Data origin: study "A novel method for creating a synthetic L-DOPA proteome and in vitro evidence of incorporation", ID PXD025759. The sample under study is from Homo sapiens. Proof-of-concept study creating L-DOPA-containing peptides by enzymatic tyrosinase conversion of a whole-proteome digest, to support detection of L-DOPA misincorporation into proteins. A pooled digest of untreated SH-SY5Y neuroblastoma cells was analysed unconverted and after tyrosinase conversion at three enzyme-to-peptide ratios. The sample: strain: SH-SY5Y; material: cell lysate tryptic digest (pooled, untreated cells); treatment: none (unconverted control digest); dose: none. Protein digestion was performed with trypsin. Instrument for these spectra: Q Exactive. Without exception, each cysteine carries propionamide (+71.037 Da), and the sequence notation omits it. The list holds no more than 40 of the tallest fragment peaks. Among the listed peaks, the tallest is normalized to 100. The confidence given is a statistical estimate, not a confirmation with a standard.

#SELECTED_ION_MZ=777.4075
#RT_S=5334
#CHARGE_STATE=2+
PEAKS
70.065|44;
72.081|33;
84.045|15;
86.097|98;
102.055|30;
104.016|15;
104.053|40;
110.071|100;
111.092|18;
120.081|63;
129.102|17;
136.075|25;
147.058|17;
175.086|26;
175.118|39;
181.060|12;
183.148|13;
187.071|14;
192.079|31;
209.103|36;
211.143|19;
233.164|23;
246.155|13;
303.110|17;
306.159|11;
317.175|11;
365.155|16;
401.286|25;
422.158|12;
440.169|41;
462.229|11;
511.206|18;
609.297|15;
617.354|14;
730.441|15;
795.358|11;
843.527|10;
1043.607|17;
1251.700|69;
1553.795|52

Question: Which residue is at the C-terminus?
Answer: Arginine, written R.

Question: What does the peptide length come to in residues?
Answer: Residues: 13.

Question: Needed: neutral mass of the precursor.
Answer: 1552.800 Da, where the mass equals 2 times (m/z − 1.00728).

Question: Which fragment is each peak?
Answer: immonium E-H2O = 84.05 | immonium L/I = 86.10 | immonium E = 102.06 | immonium H = 110.07 | a1 = 147.06 | y1 = 175.12 | int(HA) = 209.10 | b2 = 303.11 | y3 = 401.29 | b3-H2O = 422.16 | b3 = 440.17 | b4 = 511.21 | y5 = 617.35 | y6 = 730.44 | y7 = 843.53 | y9 = 1043.61 | y11 = 1251.70 | precursor = 1553.80

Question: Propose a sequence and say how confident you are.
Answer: CQHAAEIITDLLR - 99%

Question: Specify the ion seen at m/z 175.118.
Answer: m/z 175.118 is labelled y1, which refers to the last residue (R), charge 1+.

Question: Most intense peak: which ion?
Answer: Ion immonium H is the peak at m/z 110.071: the immonium ion of histidine.